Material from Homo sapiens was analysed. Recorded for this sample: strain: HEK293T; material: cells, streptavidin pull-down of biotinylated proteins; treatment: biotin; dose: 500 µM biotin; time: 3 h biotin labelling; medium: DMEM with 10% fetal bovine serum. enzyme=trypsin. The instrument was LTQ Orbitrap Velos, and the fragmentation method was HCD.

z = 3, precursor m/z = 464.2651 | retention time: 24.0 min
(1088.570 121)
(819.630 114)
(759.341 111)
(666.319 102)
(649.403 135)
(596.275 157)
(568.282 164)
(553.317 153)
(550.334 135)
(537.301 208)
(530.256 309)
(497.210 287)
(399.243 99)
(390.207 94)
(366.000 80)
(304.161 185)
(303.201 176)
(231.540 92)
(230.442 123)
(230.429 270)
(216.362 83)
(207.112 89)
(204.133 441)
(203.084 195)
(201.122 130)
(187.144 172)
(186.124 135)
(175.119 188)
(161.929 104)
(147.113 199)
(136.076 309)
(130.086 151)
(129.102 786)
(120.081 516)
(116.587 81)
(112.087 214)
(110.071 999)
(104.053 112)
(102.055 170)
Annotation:
112.087: immonium R-NH3
120.081: immonium F
129.102: y1-H2O+
130.086: y1-NH3+
147.113: y1+
186.124: y2-H2O+
204.133: y2+
303.201: y3+
304.161: int FVG
399.243: b4+
537.301: y5+
553.317: b6+
1088.570: b11+
Top candidate: RKGGPGSTLSFVGK
Estimated confidence: highly likely
PTMs: none; Elemental formula: C61H103N19O18; Precursor error: +0.4 ppm; Share of listed intensity explained: 41%; Bond coverage: 6 of 13; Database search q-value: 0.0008; Protein: Telomerase RNA component interacting RNase (TRIR, Q9BQ61)